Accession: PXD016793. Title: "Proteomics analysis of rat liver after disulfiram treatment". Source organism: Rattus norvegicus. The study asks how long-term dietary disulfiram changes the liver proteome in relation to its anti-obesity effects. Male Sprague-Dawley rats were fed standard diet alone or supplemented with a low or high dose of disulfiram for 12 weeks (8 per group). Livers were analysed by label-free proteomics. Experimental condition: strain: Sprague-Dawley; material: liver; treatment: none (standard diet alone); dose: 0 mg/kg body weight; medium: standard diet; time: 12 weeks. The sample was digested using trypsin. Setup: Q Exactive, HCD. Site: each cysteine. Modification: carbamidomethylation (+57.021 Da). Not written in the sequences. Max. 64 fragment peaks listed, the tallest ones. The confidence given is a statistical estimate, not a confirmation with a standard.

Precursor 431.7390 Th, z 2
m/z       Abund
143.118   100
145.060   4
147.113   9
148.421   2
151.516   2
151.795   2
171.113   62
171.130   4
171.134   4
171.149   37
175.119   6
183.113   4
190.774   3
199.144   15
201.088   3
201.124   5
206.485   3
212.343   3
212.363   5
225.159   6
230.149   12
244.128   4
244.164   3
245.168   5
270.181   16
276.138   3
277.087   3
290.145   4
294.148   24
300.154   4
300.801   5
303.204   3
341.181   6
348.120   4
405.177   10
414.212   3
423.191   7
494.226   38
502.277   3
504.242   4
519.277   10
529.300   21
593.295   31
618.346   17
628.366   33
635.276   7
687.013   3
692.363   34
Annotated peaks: a2 at 143.118, b2 at 171.113, y4 at 494.226, int(VV-CO) at 171.149, y6 at 692.363, y6-CH4SO at 628.366, y5 at 593.295, y2 at 294.148, y5-CH4SO at 529.300, b3 at 270.181, int(VV) at 199.144, y2-CH4SO at 230.149, y3-H2O at 405.177, y1 at 147.113, y3 at 423.191, int(AEM[Oxidation]) at 348.120, int(VAE) at 300.154, y2-H2O at 276.138, int(EM[Oxidation]) at 277.087, int(AE) at 201.088
Ranking:
1) AVVVAEM[Oxidation]K 0.99
Modified residues: oxidation on M7
Monoisotopic mass: 861.4630 Da
Cleavages seen: 6 of 7
Precursor neutral mass: 861.463 Da
Residues whose order the peaks leave open: A1-V2
Likely also present: SGVVTDGVK/2 at m/z 431.24, with b2 at 145.060, b3 at 244.128, y3 at 303.204, y5 at 519.277, y6 at 618.346